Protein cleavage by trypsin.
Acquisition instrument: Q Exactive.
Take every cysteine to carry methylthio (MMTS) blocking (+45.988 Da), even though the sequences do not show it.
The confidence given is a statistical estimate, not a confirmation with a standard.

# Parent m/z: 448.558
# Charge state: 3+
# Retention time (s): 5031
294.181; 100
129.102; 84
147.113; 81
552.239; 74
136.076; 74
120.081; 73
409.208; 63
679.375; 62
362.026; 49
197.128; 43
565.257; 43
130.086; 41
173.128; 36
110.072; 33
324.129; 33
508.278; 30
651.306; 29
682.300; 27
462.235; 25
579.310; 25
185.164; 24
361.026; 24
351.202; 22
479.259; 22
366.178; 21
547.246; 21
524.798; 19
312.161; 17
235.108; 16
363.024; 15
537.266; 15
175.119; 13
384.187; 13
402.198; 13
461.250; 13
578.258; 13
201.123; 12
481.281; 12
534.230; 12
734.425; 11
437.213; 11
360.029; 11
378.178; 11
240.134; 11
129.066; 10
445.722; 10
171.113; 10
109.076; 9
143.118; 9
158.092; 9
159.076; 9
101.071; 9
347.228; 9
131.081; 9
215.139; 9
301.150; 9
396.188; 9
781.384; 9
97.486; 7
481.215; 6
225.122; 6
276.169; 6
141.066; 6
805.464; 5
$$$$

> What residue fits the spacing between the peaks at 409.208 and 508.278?
Spacing 99.070 -> valine (V), residue mass 99.068.

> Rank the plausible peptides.
* ADHLDVNAVDFK	0.99

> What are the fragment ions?
110.072	Imm-H
120.081	Imm-F
129.102	y1-H2O
130.086	y1-NH3
147.113	y1
159.076	a2
276.169	y2-H2O
294.181	y2
324.129	b3
366.178	int. DHL
409.208	y3
437.213	b4
508.278	y4
534.230	b5-H2O
552.239	b5
579.310	y5
651.306	b6

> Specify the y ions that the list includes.
y1, y2, y3, y4 and y5.

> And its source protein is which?
Ubiquitin carboxyl-terminal hydrolase 12 (UBP12, P39538), residues 264 to 275.

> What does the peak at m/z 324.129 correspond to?
The signal at m/z 324.129 is annotated b3: the first 3 residues (ADH), charge 1+.